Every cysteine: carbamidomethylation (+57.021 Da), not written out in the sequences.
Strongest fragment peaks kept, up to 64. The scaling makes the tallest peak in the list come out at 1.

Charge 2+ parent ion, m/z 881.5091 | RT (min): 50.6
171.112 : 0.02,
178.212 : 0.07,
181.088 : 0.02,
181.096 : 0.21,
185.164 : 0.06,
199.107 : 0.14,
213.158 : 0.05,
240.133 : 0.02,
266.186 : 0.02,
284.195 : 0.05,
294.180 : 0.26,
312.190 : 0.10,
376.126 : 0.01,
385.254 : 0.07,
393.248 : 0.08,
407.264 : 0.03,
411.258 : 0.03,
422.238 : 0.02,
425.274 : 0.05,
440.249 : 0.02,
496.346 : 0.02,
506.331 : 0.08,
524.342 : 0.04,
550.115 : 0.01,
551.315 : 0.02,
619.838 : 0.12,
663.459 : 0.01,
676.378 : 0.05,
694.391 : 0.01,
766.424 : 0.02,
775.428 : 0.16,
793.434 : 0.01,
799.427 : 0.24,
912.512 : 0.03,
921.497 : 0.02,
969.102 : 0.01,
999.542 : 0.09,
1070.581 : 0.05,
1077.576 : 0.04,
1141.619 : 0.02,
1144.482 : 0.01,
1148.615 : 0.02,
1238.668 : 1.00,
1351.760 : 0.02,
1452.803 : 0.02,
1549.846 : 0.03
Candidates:
1. IVPTIPAASLPTSEPLR 99%
Mods: none | Share of listed intensity explained: 88% | Cleavages seen: 10 of 16 | Source protein: Phosphoesterase PA-phosphatase related protein (MSMEI_0618, I7G3N2) | Order taken from the database: I1-V2, P11-E14, P15-R17
Peaks accounted for: {"385.25": "y3", "799.43": "y7", "912.51": "y8", "999.54": "y9", "1070.58": "y10", "1141.62": "y11", "1238.67": "y12", "619.84": "y12²⁺", "1351.76": "y13", "676.38": "y13²⁺", "1452.80": "y14", "1549.85": "y15", "775.43": "y15²⁺", "213.16": "b2", "411.26": "b4", "524.34": "b5", "766.42": "y15-H2O²⁺", "393.25": "b4-H2O", "506.33": "b5-H2O", "185.16": "a2", "496.35": "a5", "171.11": "internal PT-CO", "181.10": "internal PT-H2O", "199.11": "internal PT", "240.13": "internal PAA", "294.18": "internal PTI-H2O", "312.19": "internal PTI", "440.25": "internal PAASL", "551.32": "internal PTIPAA"}

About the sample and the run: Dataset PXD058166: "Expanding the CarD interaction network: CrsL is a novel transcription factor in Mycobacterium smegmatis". The sample was sourced from Mycolicibacterium smegmatis. Conditions of this sample: material: cells; genotype: ApeB-FLAG; treatment: anhydrotetracycline induction; dose: 10 ng/mL anhydrotetracycline; time: stationary phase (24 h); medium: Middlebrook 7H9 with 0.2% glycerol and 0.05% Tween 80; extract: anti-FLAG immunoprecipitation eluate. Digestion: trypsin. Run on Orbitrap Fusion Lumos, fragmented with HCD.